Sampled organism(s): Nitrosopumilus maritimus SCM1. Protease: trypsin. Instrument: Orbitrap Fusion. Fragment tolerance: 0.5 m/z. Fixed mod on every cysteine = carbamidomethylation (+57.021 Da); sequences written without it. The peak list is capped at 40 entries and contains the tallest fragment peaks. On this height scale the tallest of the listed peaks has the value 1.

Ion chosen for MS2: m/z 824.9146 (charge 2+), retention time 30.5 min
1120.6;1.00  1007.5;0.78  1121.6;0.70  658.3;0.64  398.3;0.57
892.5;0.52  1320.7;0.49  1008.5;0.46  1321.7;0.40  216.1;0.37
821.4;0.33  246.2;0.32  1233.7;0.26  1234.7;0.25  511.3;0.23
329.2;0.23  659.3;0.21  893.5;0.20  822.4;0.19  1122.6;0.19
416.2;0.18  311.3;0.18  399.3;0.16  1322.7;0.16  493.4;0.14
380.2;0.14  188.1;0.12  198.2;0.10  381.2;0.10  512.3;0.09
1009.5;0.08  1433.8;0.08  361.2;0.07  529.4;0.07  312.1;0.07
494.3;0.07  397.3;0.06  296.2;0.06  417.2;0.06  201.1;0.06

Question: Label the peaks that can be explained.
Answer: 1120.6 y10, 1007.5 y9, 1121.6 y10 M+1, 658.3 y6, 398.3 b4-H2O, 892.5 y8, 1320.7 y12, 1008.5 y9 M+1, 1321.7 y12 M+1, 216.1 b2, 821.4 y7, 246.2 y2, 1233.7 y11, 1234.7 y11 M+1, 511.3 b5-H2O, 329.2 b3, 659.3 y6 M+1, 893.5 y8 M+1, 822.4 y7 M+1, 416.2 b4, 311.3 b3-H2O, 188.1 a2, 198.2 b2-H2O, 1433.8 y13, 361.2 y3, 529.4 b5, 417.2 b4 M+1

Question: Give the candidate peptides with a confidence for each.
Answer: NTLSIIDAYPAEDAR, secure, 99%

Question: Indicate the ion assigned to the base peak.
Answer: The peak at m/z 1120.6 comes from y10, that is, the last 10 residues (IDAYPAEDAR), charge 1+.

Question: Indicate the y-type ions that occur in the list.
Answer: y2, y3, y6, y7, y8, y9, y10, y11, y12 and y13.

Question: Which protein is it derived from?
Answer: Copper amine oxidase-like protein (Nmar_0471, A9A181), residues 154 to 168.

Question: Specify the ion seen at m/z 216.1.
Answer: Identity of m/z 216.1: b2 - the first 2 residues (NT), charge 1+.